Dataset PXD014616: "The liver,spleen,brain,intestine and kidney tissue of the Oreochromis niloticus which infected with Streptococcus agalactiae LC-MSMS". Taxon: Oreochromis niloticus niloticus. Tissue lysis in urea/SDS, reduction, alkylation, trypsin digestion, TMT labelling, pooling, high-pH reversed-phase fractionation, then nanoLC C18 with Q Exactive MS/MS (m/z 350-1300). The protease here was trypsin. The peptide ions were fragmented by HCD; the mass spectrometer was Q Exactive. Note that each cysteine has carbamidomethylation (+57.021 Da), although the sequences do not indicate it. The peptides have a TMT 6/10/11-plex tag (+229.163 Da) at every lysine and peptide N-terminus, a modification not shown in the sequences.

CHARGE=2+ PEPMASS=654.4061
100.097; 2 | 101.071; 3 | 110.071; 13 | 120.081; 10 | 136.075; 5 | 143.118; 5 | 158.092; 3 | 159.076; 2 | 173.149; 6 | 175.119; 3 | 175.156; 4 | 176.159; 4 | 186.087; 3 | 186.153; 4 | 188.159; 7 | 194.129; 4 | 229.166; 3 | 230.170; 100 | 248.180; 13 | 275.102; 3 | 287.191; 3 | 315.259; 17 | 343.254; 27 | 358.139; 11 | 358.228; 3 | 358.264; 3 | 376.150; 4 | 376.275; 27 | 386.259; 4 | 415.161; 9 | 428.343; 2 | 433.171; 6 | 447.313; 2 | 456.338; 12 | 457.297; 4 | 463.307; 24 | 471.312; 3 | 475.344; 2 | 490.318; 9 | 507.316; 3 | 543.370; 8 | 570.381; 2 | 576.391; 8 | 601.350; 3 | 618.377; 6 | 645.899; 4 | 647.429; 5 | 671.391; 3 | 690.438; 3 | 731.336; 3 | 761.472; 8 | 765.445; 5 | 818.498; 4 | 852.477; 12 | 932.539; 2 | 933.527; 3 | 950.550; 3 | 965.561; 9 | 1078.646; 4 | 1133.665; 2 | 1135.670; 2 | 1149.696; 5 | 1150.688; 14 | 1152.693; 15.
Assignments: y1 +K at 376.275 | y2 +N at 490.318 | y3 +Q at 618.377 | y4 +F at 765.445 | y5 +S at 852.477 | y6 +L at 965.561 | b1 +L at 343.254 | b2 +L at 456.338 | b3 +S at 543.370 | b4 +F at 690.438 | b5 +Q at 818.498 | b6 +N at 932.539 | y1-H2O at 358.264 | y3-NH3 at 601.350 | a1 at 315.259 | a2 at 428.343 | p-NH3^2 at 645.899 | imm Q at 101.071 | imm F at 120.081 | intact tag at 230.170
Sequence: LLSFQNK
Reliability: 0.99
Precursor error: -2.9 ppm | Cleavages seen: 6 of 6